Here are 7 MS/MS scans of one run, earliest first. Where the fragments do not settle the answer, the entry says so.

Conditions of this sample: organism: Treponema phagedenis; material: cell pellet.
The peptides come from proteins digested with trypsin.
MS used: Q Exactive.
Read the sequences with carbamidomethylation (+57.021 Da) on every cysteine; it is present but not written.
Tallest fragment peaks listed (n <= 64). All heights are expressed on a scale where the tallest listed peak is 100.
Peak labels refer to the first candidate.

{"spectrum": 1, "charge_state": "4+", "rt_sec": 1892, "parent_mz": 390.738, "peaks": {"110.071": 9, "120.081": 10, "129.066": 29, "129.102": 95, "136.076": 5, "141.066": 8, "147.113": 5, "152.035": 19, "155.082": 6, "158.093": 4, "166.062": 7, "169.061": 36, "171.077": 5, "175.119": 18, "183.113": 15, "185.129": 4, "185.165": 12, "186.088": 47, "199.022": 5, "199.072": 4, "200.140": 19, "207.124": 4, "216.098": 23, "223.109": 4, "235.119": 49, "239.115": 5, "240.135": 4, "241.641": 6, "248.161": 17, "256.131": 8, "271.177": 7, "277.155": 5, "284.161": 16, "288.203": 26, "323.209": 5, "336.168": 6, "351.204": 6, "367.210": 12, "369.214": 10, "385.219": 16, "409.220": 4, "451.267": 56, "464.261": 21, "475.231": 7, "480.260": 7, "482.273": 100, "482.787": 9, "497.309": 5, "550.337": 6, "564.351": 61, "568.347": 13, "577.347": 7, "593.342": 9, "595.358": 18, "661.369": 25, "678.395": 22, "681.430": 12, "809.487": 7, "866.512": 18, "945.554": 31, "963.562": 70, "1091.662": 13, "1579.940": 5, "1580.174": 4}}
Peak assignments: 147.11 is y1 | 248.16 is y2 | 385.22 is y3 | 482.27 is y4 | 241.64 is y4^2+ | 595.36 is y5 | 809.49 is y7 | 866.51 is y8 | 963.56 is y9 | 1091.66 is y10 | 186.09 is b2 | 129.10 is y1-18 | 367.21 is y3-18 | 464.26 is y4-18 | 577.35 is y5-18 | 945.55 is y9-18 | 169.06 is b2-17 | 451.27 is b5-18 | 158.09 is a2 | 155.08 is internal-PG | 185.13 is internal-LA | 200.14 is internal-AK | 207.12 is internal-PH-28 | 235.12 is internal-PH | 239.12 is internal-HT | 256.13 is internal-PGT | 336.17 is internal-PHT | 369.21 is internal-PGTI | 110.07 is immonium H
Best candidate: GQVLAKPGTILPHTK
Posterior probability: 99%
Alternatives: none in contention
Modified residues: none | Molecular formula: C71H122N20O19 | Bonds covered: 10 of 14 | From protein: Elongation factor Tu (tufA, A0A0B7GXP9) | Measured neutral mass: 1558.923 Da

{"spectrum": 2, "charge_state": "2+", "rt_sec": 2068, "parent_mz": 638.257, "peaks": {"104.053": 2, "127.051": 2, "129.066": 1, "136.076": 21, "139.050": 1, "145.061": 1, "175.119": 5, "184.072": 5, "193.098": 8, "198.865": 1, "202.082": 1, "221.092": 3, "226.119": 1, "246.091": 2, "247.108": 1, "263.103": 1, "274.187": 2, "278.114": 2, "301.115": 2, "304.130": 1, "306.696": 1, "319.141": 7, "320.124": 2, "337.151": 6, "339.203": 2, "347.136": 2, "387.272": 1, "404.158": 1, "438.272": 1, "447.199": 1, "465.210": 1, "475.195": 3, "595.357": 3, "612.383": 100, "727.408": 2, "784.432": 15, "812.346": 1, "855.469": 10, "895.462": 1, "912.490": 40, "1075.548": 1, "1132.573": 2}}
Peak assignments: 812.35 is y8 | 246.09 is b2 | 304.13 is y6-17^2+ | 104.05 is immonium M
Best candidate: MNM(+15.99)AGMGSAMMK
Posterior probability: 55%
Alternatives: none in contention
Measured neutral mass: 1274.499 Da
Probable co-eluting peptide: GSGYGAGDPQLVR, 2+, precursor 638.82. Ions: 145.06 is b2 | 175.12 is y1 | 202.08 is b3 | 274.19 is y2 | 387.27 is y3 | 612.38 is y5 | 727.41 is y6 | 784.43 is y7 | 855.47 is y8 | 912.49 is y9 | 1075.55 is y10 | 1132.57 is y11

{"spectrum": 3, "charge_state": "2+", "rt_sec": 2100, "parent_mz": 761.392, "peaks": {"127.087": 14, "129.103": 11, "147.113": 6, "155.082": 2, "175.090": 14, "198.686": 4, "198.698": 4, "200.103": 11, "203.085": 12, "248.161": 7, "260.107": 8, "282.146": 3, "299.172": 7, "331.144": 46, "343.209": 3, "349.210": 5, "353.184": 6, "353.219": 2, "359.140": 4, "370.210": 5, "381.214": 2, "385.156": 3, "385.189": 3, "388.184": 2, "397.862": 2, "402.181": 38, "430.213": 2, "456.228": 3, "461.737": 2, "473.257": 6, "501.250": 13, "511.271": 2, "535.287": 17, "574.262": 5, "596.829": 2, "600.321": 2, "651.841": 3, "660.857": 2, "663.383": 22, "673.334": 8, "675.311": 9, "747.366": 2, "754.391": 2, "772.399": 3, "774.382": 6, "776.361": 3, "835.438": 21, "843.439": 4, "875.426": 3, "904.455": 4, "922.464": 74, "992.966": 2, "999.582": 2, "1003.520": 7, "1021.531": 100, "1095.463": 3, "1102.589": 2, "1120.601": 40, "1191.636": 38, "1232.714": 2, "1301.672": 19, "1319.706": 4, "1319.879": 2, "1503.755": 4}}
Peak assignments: 147.11 is y1 | 248.16 is y2 | 349.21 is y3 | 535.29 is y4 | 663.38 is y5 | 835.44 is y7 | 922.46 is y8 | 461.74 is y8^2+ | 1021.53 is y9 | 511.27 is y9^2+ | 1120.60 is y10 | 1191.64 is y11 | 1319.71 is y12 | 203.09 is b2 | 331.14 is b3 | 402.18 is b4 | 501.25 is b5 | 600.32 is b6 | 129.10 is y1-18 | 904.46 is y8-18 | 1003.52 is y9-18 | 1102.59 is y10-18 | 651.84 is y12-17^2+ | 385.16 is b4-17 | 175.09 is a2 | 473.26 is a5 | 200.10 is internal-QA | 260.11 is internal-MQ | 299.17 is internal-QAV | 388.18 is internal-SGDK | 430.21 is internal-MQAV
Best candidate: AMQAVVSGDKWTTK
Posterior probability: 99%
Alternatives: none in contention
Modified residues: none | Molecular formula: C66H108N18O21S | Bonds covered: 11 of 13 | From protein: Flagellar assembly factor FliW (fliW, A0A0B7GXC3) | Measured neutral mass: 1520.769 Da

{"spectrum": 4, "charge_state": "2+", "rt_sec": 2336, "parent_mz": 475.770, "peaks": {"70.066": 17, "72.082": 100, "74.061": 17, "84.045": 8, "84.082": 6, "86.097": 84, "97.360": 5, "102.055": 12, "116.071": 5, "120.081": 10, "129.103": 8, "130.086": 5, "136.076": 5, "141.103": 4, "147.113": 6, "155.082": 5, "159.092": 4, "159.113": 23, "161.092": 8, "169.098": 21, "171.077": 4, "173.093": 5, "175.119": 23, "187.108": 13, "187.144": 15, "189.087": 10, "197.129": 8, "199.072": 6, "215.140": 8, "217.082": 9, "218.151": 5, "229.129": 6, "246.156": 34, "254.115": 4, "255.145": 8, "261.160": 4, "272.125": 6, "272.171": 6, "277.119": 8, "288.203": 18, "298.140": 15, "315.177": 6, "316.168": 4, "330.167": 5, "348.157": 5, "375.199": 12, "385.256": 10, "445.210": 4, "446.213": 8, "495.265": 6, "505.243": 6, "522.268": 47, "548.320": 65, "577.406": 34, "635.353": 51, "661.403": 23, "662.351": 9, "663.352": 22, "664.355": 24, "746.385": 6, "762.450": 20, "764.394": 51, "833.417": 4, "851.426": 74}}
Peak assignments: 175.12 is y1 | 272.17 is y2 | 385.26 is y3 | 548.32 is y4 | 661.40 is y5 | 762.45 is y6 | 189.09 is b2 | 255.15 is y2-17 | 171.08 is b2-18 | 272.13 is b3-18 | 74.06 is a1 | 161.09 is a2 | 70.07 is immonium P | 86.10 is immonium L/I | 136.08 is immonium Y
Best candidate: TSTIYLPR
Posterior probability: 99%
Alternatives: none in contention
Modified residues: none | Molecular formula: C43H71N11O13 | Bonds covered: 6 of 7 | From protein: FAD binding domain in molybdopterin dehydrogenase (FUT82_16250, A0A0B7H284) | Measured neutral mass: 949.525 Da
Probable co-eluting peptide: VSELFEAR, 2+, precursor 475.75. Ions: 187.11 is b2 | 246.16 is y2 | 375.20 is y3 | 522.27 is y4 | 635.35 is y5 | 764.39 is y6 | 851.43 is y7

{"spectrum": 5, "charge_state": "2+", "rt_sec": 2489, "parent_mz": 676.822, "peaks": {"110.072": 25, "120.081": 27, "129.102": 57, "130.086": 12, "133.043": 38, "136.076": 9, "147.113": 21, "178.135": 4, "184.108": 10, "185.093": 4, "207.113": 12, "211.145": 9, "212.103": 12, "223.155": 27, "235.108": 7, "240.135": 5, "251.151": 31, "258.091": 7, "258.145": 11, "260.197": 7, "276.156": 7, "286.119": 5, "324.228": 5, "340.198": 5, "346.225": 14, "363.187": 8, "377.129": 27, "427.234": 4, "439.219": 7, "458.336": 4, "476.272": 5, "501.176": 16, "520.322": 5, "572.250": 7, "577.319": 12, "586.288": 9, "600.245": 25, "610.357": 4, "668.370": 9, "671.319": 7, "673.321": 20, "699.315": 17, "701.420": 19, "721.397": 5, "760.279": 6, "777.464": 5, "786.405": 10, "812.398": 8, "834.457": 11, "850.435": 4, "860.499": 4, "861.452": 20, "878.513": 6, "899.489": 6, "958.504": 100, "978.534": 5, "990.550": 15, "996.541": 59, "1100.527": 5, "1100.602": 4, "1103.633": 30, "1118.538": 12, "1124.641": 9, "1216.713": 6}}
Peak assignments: 147.11 is y1 | 260.20 is y2 | 458.34 is y4 | 701.42 is y7 | 861.45 is y8 | 958.50 is y9 | 1118.54 is y10 | 235.11 is b2 | 129.10 is y1-18 | 130.09 is y1-17 | 1100.53 is y10-18 | 377.13 is b3-18 | 207.11 is a2 | 501.18 is internal-PCGGE | 600.25 is internal-PCGGEV | 120.08 is immonium F | 133.04 is immonium C(cam)
Best candidate: FSCPCGGEVVLK
Posterior probability: 99%
Alternatives: none in contention
Modified residues: only the fixed ones | Molecular formula: C58H93N15O18S2 | Bonds covered: 7 of 11 | Measured neutral mass: 1351.629 Da
Probable co-eluting peptide: HLLGVSAVTISEK, 2+, precursor 677.39. Ions: 251.15 is b2 | 276.16 is y2 | 363.19 is y3 | 476.27 is y4 | 520.32 is b5 | 577.32 is y5 | 777.46 is b8 | 834.46 is y8 | 878.51 is b9 | 990.55 is y10 | 1103.63 is y11 | 1216.71 is y12

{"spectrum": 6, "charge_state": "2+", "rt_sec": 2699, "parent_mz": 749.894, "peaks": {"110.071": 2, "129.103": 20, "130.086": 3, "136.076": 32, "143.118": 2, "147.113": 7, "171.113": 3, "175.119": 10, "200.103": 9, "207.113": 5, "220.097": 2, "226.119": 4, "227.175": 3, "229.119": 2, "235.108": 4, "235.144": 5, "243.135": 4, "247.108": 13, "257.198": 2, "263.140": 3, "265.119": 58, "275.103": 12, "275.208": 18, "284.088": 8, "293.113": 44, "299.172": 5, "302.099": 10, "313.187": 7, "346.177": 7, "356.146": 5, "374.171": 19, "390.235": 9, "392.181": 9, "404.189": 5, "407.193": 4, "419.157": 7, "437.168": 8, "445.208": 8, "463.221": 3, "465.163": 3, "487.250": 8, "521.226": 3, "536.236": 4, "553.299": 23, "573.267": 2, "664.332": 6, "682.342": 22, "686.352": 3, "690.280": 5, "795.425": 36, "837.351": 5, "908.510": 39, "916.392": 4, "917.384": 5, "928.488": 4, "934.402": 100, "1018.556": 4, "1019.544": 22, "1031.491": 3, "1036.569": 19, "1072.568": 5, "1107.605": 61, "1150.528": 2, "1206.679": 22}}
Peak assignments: 147.11 is y1 | 275.21 is y2 | 390.24 is y3 | 553.30 is y4 | 682.34 is y5 | 795.43 is y6 | 908.51 is y7 | 1036.57 is y8 | 1107.61 is y9 | 1206.68 is y10 | 293.11 is b2 | 392.18 is b3 | 463.22 is b4 | 129.10 is y1-18 | 130.09 is y1-17 | 257.20 is y2-18 | 664.33 is y5-18 | 1018.56 is y8-18 | 1019.54 is y8-17 | 275.10 is b2-18 | 374.17 is b3-18 | 445.21 is b4-18 | 573.27 is b5-18 | 686.35 is b6-18 | 265.12 is a2 | 143.12 is internal-VA-28 | 171.11 is internal-VA | 200.10 is internal-AQ | 227.18 is internal-LI | 235.14 is internal-YV-28 | 243.14 is internal-IE | 263.14 is internal-YV | 299.17 is internal-VAQ | 313.19 is internal-AQL | 407.19 is internal-YDK | 521.23 is internal-IEYD | 536.24 is internal-EYDK | 136.08 is immonium Y
Best candidate: EYVAQLIEYDKK
Posterior probability: 99%
Alternatives: none in contention
Modified residues: none | Molecular formula: C69H107N15O22 | Bonds covered: 10 of 11 | From protein: Restriction endonuclease subunit M (FUT82_14570, A0AAE6IVJ0) | Measured neutral mass: 1497.773 Da
Probable co-eluting peptide: EGDYVPFGNDNDR, 2+, precursor 749.32. Ions: 175.12 is y1 | 302.10 is b3 | 404.19 is y3 | 465.16 is b4 | 690.28 is y6 | 837.35 is y7 | 934.40 is y8

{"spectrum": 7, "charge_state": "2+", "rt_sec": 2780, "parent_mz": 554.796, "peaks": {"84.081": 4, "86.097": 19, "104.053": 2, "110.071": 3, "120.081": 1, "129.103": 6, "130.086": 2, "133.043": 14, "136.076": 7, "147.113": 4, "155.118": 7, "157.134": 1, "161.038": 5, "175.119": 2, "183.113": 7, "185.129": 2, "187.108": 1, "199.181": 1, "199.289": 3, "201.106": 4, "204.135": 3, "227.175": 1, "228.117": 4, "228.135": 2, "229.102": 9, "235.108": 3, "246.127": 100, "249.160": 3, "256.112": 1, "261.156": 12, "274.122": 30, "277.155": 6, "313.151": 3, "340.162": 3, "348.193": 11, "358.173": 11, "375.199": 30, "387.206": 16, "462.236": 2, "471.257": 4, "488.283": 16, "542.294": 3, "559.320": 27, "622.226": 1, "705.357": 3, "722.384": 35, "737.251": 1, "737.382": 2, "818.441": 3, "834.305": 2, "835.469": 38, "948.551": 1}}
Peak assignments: 147.11 is y1 | 204.14 is y2 | 261.16 is y3 | 375.20 is y4 | 488.28 is y5 | 559.32 is y6 | 722.38 is y7 | 835.47 is y8 | 948.55 is y9 | 274.12 is b2 | 387.21 is b3 | 129.10 is y1-18 | 130.09 is y1-17 | 187.11 is y2-17 | 358.17 is y4-17 | 471.26 is y5-17 | 542.29 is y6-17 | 705.36 is y7-17 | 818.44 is y8-17 | 256.11 is b2-18 | 133.04 is a1 | 246.13 is a2 | 157.13 is internal-AI-28 | 185.13 is internal-AI | 199.18 is internal-LL-28 | 227.18 is internal-LL | 228.14 is internal-IN | 235.11 is internal-YA | 249.16 is internal-LY-28 | 277.16 is internal-LY | 348.19 is internal-LYA | 462.24 is internal-YAIN | 84.08 is immonium K-17 | 86.10 is immonium L/I | 136.08 is immonium Y
Best candidate: CLLYAINGGK
Posterior probability: 99%
Alternatives: none in contention
Modified residues: only the fixed ones | Molecular formula: C49H81N13O14S | Bonds covered: 9 of 9 | From protein: Formate acetyltransferase (pflB, A0AAE6IX37) | Measured neutral mass: 1107.577 Da